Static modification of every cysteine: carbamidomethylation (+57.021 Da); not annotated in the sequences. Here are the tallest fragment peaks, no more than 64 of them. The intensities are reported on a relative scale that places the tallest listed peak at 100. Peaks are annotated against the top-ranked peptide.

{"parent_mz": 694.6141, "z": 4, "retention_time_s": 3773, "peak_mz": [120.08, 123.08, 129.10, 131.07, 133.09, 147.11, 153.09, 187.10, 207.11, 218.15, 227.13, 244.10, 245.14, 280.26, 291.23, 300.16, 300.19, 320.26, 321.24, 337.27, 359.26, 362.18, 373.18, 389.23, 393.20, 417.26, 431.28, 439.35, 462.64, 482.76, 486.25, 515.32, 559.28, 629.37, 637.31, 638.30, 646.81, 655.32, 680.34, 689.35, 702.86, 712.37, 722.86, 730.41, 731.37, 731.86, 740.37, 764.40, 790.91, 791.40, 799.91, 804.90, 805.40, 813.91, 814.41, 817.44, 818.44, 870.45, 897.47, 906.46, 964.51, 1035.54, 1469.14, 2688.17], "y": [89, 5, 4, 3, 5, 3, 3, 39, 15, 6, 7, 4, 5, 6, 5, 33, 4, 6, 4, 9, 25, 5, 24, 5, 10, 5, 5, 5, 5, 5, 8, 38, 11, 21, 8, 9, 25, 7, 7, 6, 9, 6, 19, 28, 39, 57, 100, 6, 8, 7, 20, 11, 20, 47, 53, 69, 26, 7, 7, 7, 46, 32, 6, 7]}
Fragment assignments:
  740.37 b14++
  120.08 immonium F
  817.44 y8
  731.86 b14-NH3++
  814.41 b15++ iso1
  813.91 b15++
  964.51 y9
  731.37 b14-H2O++
  515.32 y5
  1035.54 y10
  730.41 y7
  646.81 b12-NH3++
  629.37 y6
  805.40 b15-NH3++
  804.90 b15-H2O++
  702.86 b13-H2O++
  655.32 b12++
  870.45 b16++
  897.47 b17-NH3++
  680.34 b6-H2O
  218.15 y2
  362.18 b3-NH3
  482.76 y9++
  129.10 y1-H2O
  147.11 y1
Top candidate: QLHYVGHSQGTTIGFIAFSTNPSLAK picked at isotope +1
Est. probability: 90%
Could also be: none close
Modifications: none | Elemental formula: C126H192N34O37 | Matched intensity: 65% | Cleavages seen: 11 of 25 | Organism: Homo sapiens | Stretches of unproven order: Q1-T12, I13-G14, P22-L24

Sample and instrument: The specimen is from Homo sapiens. Proteins were proteolysed with trypsin. Ions fragmented via HCD.